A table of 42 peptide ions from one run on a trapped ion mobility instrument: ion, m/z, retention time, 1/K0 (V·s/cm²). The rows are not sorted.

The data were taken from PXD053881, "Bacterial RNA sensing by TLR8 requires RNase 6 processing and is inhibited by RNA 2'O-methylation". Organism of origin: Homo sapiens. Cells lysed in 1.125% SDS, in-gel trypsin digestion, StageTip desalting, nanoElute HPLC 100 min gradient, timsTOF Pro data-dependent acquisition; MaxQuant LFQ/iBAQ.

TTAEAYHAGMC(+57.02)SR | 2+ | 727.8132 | 9.3 min | 1.003
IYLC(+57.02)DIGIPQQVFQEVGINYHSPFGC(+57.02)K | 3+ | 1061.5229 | 89.4 min | 1.068
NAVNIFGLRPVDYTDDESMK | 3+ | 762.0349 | 73.9 min | 0.891
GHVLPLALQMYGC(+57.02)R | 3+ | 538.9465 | 63.9 min | 0.793
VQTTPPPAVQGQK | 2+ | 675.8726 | 13.8 min | 0.934
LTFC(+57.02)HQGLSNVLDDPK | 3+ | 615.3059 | 56.4 min | 0.812
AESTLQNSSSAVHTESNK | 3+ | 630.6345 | 9.5 min | 0.901
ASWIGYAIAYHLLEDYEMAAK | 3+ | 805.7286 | 94.4 min | 0.989
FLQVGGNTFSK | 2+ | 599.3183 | 45.3 min | 0.911
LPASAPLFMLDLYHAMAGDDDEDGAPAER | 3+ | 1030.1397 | 92.1 min | 1.034
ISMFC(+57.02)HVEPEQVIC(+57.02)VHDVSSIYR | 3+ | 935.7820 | 73.2 min | 1.044
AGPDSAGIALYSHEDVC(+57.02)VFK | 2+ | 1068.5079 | 65.9 min | 1.299
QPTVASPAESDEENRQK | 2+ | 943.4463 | 9.8 min | 1.116
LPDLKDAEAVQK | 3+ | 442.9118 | 35.2 min | 0.762
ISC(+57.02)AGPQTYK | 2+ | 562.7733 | 11.7 min | 0.859
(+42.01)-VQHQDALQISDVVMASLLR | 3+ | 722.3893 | 90.7 min | 0.991
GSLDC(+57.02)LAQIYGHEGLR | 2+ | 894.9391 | 67.2 min | 1.161
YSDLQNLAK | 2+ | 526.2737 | 28.2 min | 0.854
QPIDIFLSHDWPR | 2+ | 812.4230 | 77.0 min | 1.083
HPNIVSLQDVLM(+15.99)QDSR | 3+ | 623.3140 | 66.4 min | 0.822
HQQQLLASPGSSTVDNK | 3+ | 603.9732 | 19.8 min | 0.897
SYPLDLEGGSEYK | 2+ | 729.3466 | 51.2 min | 0.978
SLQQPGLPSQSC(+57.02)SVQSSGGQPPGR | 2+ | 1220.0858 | 38.4 min | 1.240
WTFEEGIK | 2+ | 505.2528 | 52.0 min | 0.833
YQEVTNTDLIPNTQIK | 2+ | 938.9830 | 59.1 min | 1.105
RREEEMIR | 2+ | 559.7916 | 5.9 min | 0.876
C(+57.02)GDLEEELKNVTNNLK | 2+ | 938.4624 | 72.6 min | 1.177
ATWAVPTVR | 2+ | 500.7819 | 47.4 min | 0.824
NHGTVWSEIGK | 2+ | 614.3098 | 27.6 min | 0.909
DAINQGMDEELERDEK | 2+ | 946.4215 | 38.4 min | 1.118
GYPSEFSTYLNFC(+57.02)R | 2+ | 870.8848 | 77.0 min | 1.051
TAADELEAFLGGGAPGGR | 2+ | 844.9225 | 83.1 min | 1.048
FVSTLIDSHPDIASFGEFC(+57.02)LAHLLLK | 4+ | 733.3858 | 90.6 min | 1.017
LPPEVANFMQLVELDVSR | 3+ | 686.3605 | 95.1 min | 0.921
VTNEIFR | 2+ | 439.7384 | 23.9 min | 0.765
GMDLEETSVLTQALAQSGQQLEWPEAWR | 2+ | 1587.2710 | 93.0 min | 1.478
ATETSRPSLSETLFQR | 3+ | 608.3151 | 47.9 min | 0.814
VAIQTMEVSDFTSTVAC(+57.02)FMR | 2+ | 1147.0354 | 90.1 min | 1.246
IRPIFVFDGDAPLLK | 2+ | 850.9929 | 80.9 min | 1.105
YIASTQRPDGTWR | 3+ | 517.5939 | 23.4 min | 0.806
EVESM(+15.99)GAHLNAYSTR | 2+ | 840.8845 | 17.2 min | 1.037
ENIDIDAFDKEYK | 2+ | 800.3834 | 54.5 min | 1.041